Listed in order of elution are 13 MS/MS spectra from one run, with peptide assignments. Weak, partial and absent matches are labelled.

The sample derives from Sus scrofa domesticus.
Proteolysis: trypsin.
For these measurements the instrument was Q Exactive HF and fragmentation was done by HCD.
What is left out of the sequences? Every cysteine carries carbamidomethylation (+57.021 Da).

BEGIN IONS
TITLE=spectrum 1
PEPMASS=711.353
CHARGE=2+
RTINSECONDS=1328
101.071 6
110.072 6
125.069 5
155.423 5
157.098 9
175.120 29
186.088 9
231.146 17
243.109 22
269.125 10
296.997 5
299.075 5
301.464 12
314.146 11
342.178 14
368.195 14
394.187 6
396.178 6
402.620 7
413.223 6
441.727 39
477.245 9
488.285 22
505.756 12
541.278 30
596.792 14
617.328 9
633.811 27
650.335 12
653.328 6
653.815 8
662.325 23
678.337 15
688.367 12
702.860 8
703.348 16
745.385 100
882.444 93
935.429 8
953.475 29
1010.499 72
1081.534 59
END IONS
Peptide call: QGQPGAHGAEALER picked at isotope +1 - very strong
Peak assignments:
a1	101.071
Imm-H	110.072
y1	175.120
b2	186.088
b3	314.146
y8^2	441.727
y9^2	477.245
y4	488.285
y10^2	505.756
y5	617.328
y6	688.367
y7	745.385
y8	882.444
y9	953.475
y10	1010.499

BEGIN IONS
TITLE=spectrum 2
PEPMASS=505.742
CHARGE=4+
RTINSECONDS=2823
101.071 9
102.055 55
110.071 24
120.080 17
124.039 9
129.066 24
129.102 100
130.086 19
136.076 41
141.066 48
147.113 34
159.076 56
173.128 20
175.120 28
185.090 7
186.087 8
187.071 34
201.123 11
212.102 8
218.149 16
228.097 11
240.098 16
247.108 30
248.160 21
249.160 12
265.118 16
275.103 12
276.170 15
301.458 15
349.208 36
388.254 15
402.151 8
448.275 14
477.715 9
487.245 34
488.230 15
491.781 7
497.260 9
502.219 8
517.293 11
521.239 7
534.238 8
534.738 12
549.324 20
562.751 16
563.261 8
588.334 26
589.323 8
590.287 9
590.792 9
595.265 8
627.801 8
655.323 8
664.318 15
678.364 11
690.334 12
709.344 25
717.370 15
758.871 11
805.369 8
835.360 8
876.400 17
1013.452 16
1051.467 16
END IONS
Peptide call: EQSGTVYLQHADEEREK picked at isotope +1 - very strong
Peak assignments:
Imm-Q	101.071
a1	102.055
Imm-H	110.071
y1-H2O	129.102
y1-NH3	130.086
Imm-Y	136.076
y1	147.113
b2-H2O	240.098
y9-NH3^2	562.751
b10-H2O^2	563.261
y10^2	627.801
y5	690.334
y11^2	709.344
y12^2	758.871
y6	805.369
y7	876.400
y8	1013.452

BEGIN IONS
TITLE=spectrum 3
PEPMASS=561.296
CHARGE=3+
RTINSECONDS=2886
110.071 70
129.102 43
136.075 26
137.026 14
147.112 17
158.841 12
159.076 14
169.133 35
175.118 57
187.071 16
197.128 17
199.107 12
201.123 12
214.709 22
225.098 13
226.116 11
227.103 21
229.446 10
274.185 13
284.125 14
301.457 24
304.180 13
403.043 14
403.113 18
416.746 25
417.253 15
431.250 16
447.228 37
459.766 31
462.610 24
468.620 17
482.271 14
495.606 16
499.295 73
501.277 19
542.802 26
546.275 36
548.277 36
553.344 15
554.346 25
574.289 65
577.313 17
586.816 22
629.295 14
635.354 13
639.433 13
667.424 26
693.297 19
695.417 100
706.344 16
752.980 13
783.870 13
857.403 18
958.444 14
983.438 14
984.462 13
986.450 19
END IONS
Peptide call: RATSSAPEGEPVPQVR picked at isotope +1 - strong
Peak assignments:
y1	175.118
y2	274.185
int PEG	284.125
y4-NH3	482.271
y4	499.295
b6	574.289
y6	695.417
b9	857.403
b10	986.450

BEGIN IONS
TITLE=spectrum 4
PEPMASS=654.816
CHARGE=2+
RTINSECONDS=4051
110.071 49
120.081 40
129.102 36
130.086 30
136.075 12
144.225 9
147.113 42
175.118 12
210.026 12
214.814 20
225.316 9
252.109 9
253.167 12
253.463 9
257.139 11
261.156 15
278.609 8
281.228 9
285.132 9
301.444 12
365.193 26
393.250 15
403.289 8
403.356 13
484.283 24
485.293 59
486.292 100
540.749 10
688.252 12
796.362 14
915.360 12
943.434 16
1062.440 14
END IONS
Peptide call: LNHFCGADFVK picked at isotope +1 - very strong
Peak assignments:
Imm-H	110.071
Imm-F	120.081
y1-H2O	129.102
y1-NH3	130.086
y1	147.113
b3	365.193
y3	393.250
y9^2	540.749
y7	796.362
y8	943.434
b9	1062.440

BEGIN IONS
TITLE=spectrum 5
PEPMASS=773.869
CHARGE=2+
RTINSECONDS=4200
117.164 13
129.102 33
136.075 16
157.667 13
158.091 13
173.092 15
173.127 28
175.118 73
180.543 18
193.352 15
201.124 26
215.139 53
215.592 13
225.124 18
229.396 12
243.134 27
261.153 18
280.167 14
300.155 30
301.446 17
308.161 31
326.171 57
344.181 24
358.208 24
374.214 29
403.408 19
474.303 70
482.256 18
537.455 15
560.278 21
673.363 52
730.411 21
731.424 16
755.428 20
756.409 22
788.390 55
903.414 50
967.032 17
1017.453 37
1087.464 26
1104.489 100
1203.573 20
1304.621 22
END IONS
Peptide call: ELTVSNN[Deamidated]DIGEAGAR - very strong
Peak assignments:
y1-NH3	158.091
int TV-CO	173.127
y1	175.118
int TV	201.124
a2	215.139
b2-H2O	225.124
b2	243.134
int IGE	300.155
b3-H2O	326.171
b3	344.181
y4	374.214
y6	560.278
y7	673.363
y8	788.390
y9	903.414
y10	1017.453
y11-NH3	1087.464
y11	1104.489

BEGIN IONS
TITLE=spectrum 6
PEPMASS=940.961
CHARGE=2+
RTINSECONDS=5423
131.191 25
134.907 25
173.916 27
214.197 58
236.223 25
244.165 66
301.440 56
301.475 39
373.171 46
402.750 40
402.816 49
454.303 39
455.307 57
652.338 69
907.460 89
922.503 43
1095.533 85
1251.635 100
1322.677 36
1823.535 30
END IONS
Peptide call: ADAGPFAGVSTPSAPPGPER - strong
Peak assignments:
int STPS	373.171
y6	652.338
y9	907.460
y11	1095.533
y13	1251.635
y14	1322.677

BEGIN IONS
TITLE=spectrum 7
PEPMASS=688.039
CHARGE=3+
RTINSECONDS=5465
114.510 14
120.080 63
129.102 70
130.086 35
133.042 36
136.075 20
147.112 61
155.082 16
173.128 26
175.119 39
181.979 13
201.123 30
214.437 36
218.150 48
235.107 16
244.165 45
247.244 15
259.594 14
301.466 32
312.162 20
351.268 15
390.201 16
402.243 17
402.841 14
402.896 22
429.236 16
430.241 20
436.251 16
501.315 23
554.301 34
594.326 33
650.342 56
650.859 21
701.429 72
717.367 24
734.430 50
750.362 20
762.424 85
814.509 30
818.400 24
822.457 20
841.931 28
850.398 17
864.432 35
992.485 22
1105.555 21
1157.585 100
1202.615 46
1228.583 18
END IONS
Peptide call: SRVPPGPAPPLQFYPQGPR picked at isotope +1 - strong
Peak assignments:
Imm-F	120.080
Imm-Y	136.075
y1	175.119
y3-NH3	312.162
b9^2	430.241
int PPLQ	436.251
y5	554.301
b6	594.326
y11^2	650.342
y6	717.367
a8	734.430
b8	762.424
y7	864.432
y8	992.485
y9	1105.555
y10	1202.615

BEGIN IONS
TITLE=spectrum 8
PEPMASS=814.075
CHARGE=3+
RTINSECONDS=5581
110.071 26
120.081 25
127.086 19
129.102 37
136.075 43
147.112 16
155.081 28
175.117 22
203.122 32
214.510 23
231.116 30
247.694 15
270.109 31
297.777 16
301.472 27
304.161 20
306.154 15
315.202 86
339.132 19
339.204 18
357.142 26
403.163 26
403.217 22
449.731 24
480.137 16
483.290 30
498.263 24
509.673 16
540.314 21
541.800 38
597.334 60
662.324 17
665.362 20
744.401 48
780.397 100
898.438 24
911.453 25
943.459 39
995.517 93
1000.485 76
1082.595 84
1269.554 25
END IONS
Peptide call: GPRPSGLDYGPGDSPGLAFGGPAPAK picked at isotope +2 - strong
Peak assignments:
Imm-F	120.081
a2	127.086
y1-H2O	129.102
Imm-Y	136.075
y1	147.112
b2	155.081
int PGD	270.109
y3	315.202
int PGLA	339.204
int PGDS	357.142
y5	483.290
y6	540.314
y12^2	541.800
y7	597.334
y8	744.401
b8	780.397
b9	943.459
b10	1000.485
y12	1082.595

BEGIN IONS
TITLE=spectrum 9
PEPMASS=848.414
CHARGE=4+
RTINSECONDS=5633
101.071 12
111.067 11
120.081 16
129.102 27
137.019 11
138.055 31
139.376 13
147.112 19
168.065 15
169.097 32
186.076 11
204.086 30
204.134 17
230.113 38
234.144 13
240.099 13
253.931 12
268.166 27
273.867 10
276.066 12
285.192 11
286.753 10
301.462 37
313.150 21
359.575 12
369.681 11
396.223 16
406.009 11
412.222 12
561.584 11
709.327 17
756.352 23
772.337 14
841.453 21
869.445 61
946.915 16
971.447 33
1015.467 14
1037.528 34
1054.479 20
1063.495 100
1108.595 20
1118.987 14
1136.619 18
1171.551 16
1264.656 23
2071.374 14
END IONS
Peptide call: ERGPSQTLPAVQPSGPINMEETRPEGSYFSK picked at isotope +1 - strong
Peak assignments:
Imm-Q	101.071
Imm-F	120.081
y1-H2O	129.102
y1	147.112
int PA	169.097
int QT	230.113
y2	234.144
int PAV	268.166
int PSQ	313.150
b7-H2O^2	369.681
int PAVQ	396.223
y19^3	709.327
b7	756.352
y13-NH3^2	772.337
a8	841.453
b8	869.445
y17^2	971.447
b10	1037.528
y19-H2O^2	1054.479
y19^2	1063.495
y20-NH3^2	1118.987
b11	1136.619
y10	1171.551
b12	1264.656

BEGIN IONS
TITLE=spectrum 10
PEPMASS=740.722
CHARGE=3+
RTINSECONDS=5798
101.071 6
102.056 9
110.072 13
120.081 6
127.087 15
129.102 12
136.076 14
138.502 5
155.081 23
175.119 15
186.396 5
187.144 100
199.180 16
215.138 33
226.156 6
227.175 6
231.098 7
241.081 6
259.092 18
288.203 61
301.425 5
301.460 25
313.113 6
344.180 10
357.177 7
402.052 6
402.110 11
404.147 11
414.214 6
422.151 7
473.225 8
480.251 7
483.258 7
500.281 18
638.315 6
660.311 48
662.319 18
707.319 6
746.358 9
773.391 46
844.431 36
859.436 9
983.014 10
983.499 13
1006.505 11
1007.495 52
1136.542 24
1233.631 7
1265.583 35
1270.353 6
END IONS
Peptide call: GPVPLQQHQQVFLWEQQR picked at isotope +2 - moderate
Peak assignments:
Imm-Q	101.071
Imm-E	102.056
Imm-H	110.072
Imm-F	120.081
a2	127.087
b2	155.081
y1	175.119
a3	226.156
y3-NH3	414.214
y5	746.358
y6	859.436
y15^2	983.014
y7	1006.505
y9	1233.631

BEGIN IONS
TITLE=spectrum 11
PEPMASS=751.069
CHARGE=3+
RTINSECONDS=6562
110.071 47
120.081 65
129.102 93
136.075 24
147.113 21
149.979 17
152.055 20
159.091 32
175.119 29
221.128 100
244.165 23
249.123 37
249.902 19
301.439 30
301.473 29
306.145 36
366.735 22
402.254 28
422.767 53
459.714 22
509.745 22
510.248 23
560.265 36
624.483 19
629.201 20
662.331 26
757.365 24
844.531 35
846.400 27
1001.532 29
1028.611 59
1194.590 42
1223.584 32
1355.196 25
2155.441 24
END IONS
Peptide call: TFGAPRPYSSSAPSPFALAVVK picked at isotope +1 - weak
Peak assignments:
Imm-F	120.081
y1-H2O	129.102
Imm-Y	136.075
y1	147.113
a2	221.128
b2	249.123
b3	306.145
y8^2	422.767
y8	844.531
y20^2	1001.532
y10	1028.611

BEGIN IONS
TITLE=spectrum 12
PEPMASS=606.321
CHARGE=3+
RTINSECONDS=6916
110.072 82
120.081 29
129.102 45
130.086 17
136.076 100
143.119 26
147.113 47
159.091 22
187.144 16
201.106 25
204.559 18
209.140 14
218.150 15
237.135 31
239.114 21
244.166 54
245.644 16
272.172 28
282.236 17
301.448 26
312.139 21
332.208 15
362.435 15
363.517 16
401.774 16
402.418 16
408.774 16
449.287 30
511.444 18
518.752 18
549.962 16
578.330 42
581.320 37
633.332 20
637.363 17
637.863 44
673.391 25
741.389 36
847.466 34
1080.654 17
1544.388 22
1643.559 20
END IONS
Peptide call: HVLVEYPMTLSWAAAK picked at isotope +1 - very strong
Peak assignments:
Imm-H	110.072
y1-H2O	129.102
y1-NH3	130.086
Imm-Y	136.076
y1	147.113
Imm-W	159.091
a2	209.140
y2	218.150
b2	237.135
b3-H2O	332.208
b4	449.287
b5	578.330
y6	633.332
b6	741.389
y8	847.466

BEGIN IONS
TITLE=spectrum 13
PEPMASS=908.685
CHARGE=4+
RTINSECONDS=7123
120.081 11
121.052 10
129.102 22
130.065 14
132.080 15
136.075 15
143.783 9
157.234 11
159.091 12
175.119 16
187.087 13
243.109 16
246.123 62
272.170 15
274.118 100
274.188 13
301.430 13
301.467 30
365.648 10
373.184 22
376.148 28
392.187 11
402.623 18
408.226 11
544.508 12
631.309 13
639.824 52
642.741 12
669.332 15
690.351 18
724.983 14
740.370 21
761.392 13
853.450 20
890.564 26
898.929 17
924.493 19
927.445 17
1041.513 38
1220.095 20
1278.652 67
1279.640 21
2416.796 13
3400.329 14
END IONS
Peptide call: SWVNQMESQTGEASKLPYDVTPEQALAHEEVR picked at isotope +2 - moderate; alternatively SWVN[Deamidated]QMESQTGEASKLPYDVTPEQALAHEEVR picked at isotope +1 - very weak
Peak assignments (top candidate):
Imm-Y	136.075
Imm-W	159.091
y1	175.119
int NQ	243.109
a2	246.123
b2	274.118
y2	274.188
b3	373.184
int PYD	376.148
y11-NH3^2	631.309
y11^2	639.824
y5	669.332
y12^2	690.351
y6	740.370
y7	853.450
y8	924.493
y16^2	927.445
y22^2	1220.095
y11	1278.652